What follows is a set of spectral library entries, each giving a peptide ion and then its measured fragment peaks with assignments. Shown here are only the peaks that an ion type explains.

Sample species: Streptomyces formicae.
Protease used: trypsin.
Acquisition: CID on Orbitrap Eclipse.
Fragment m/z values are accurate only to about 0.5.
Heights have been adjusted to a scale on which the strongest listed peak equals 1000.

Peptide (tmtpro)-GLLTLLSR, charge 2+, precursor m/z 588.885
(175.08, 71) = y1
(262.10, 47) = y2
(358.20, 102) = y3-NH3
(362.26, 93) = b1
(375.21, 69) = y3
(447.29, 47) = a2
(475.35, 244) = b2
(488.27, 60) = y4
(560.35, 103) = a3
(579.95, 1000) = precursor-H2O++
(671.49, 113) = b4-H2O
(689.46, 347) = b4
(702.50, 203) = y6
(784.46, 56) = b5-H2O
(802.59, 472) = b5
(803.59, 55) = b5 isotope
(815.60, 106) = y7
(915.65, 453) = b6
(916.58, 28) = b6 isotope
(984.63, 61) = b7-H2O
(1002.69, 443) = b7
(1003.66, 58) = b7 isotope
Assignment confidence: 99%

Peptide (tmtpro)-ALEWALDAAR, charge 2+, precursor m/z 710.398
(317.15, 398) = y3
(348.23, 46) = a1
(376.22, 211) = b1
(432.30, 47) = y4
(461.25, 35) = a2
(489.24, 117) = b2
(616.39, 68) = y6
(618.35, 414) = b3
(619.15, 42) = b3 isotope
(701.38, 171) = precursor-H2O++
(802.50, 348) = y7
(803.50, 34) = y7 isotope
(804.42, 115) = b4
(875.54, 69) = b5
(931.39, 131) = y8
(988.54, 157) = b6
(1044.39, 172) = y9
(1103.60, 1000) = b7
(1104.55, 106) = b7 isotope
(1174.58, 67) = b8
(1245.62, 152) = b9
Assignment confidence: 99%

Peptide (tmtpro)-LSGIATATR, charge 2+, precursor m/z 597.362
(259.10, 119) = y2-NH3
(390.29, 171) = a1
(418.35, 812) = b1
(431.21, 65) = y4-NH3
(505.37, 188) = b2
(519.26, 118) = y5
(588.37, 900) = precursor-H2O++
(614.33, 65) = y6-H2O
(675.49, 237) = b4
(689.40, 248) = y7
(746.46, 278) = b5
(776.43, 1000) = y8
(777.30, 91) = y8 isotope
(847.50, 292) = b6
(900.49, 111) = b7-H2O
(918.56, 234) = b7
(1001.54, 79) = b8-H2O
(1019.55, 436) = b8
(1020.61, 83) = b8 isotope
Assignment confidence: 99%

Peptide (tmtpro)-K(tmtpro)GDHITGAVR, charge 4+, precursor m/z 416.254
(175.11, 25) = y1
(387.33, 340) = b5+++
(402.28, 187) = y4
(403.18, 30) = y4 isotope
(455.27, 232) = b3++
(503.16, 923) = y5
(504.25, 148) = y5 isotope
(523.87, 1000) = b4++
(616.39, 56) = y6
Assignment confidence: 99%

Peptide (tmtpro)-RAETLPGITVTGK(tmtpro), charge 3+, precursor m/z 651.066
(438.25, 68) = b5++
(451.28, 176) = y1
(486.76, 60) = b6++
(508.37, 659) = y2
(509.35, 100) = y2 isotope
(515.30, 99) = b7++ or b2-NH3
(538.83, 77) = y8++
(571.83, 290) = b8++
(609.41, 1000) = y3
(610.48, 156) = y3 isotope
(613.55, 358) = b9-H2O++
(622.34, 569) = b9++
(633.40, 83) = a3
(662.94, 260) = b10-H2O++
(671.96, 494) = b10++
(708.50, 245) = y4
(713.41, 63) = b11-H2O++
(722.39, 544) = b11++
(750.87, 112) = b12++
(809.49, 234) = y5
(810.48, 66) = y5 isotope
(875.57, 179) = b5
(876.51, 64) = b5 isotope
(1142.71, 159) = b8
(1143.71, 65) = b8 isotope
Assignment confidence: 99%